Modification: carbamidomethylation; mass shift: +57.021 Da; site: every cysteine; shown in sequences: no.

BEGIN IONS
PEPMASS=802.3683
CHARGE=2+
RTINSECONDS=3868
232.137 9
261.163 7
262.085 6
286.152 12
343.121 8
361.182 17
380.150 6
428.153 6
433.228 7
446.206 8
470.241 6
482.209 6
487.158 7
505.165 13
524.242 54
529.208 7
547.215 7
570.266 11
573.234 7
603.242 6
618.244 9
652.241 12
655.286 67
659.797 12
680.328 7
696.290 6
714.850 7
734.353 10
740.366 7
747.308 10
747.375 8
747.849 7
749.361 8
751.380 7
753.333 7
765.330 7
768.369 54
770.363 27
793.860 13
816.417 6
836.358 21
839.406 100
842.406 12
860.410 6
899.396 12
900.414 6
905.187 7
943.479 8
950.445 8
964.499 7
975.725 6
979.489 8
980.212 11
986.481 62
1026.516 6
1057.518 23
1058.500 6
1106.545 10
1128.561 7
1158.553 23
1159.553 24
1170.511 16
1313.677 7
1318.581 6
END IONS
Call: LDGCTAFALMYEGR
Estimated confidence: very strong, 99%
Lower-ranked matches: -
PTMs: only the fixed ones
Formula: C69H106N18O22S2
Theoretical neutral mass: 1602.7170 Da
Mass error: +3.1 ppm
Cleavages seen: 10 of 13
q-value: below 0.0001
Species: Homo sapiens
Observed mass: 1602.722 Da
Identified fragments: 232.137: y2, 262.085: internal CT, 361.182: y3, 428.153: b4-H2O, 524.242: y4, 529.208: b5-H2O, 547.215: b5, 618.244: b6, 655.286: y5, 659.797: y11++, 747.308: b7-H2O, 765.330: b7, 768.369: y6, 793.860: p-NH3++, 836.358: b8, 839.406: y7, 986.481: y8, 1057.518: y9, 1158.553: y10, 1159.553: y10 13C, 1318.581: y11

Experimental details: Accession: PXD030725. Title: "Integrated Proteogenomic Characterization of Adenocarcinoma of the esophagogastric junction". The sample is from Homo sapiens. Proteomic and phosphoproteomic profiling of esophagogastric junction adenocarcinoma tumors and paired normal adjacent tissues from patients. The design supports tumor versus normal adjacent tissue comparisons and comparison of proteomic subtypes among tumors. Experimental condition: material: esophagogastric junction tissue. Digestion protease: trypsin. The instrument used was autoflex.